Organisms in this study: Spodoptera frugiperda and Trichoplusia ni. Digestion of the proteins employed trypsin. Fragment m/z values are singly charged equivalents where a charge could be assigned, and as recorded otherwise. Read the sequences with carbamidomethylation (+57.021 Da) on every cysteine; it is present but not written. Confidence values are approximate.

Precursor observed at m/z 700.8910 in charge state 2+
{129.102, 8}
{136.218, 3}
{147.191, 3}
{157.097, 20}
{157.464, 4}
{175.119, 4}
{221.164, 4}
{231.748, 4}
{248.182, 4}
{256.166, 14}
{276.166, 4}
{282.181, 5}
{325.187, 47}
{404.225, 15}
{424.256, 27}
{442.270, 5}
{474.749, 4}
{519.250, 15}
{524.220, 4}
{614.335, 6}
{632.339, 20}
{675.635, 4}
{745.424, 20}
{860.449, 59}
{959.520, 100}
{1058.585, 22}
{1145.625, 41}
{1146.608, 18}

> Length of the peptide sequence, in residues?
12 residues.

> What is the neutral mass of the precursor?
1399.767 Da, found by subtracting 1.00728 from the m/z and multiplying the difference by 2.

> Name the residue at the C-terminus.
Residue: arginine (R).

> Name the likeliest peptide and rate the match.
[Carbamyl]-LVSVVDIIDQTR
ID confidence: high, 85%
Close rivals: another sequence or form - very low, 15%

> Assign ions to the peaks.
y1 = 175.119, y2 = 276.166, y3 = 404.225, y4 = 519.250, y5 = 632.339, y6 = 745.424, y7 = 860.449, y8 = 959.520, y9 = 1058.585, y10 = 1145.625, b1 = 157.097, b2 = 256.166, b4 = 442.270, y5-H2O = 614.335, b3-H2O = 325.187, b4-H2O = 424.256, a1 = 129.102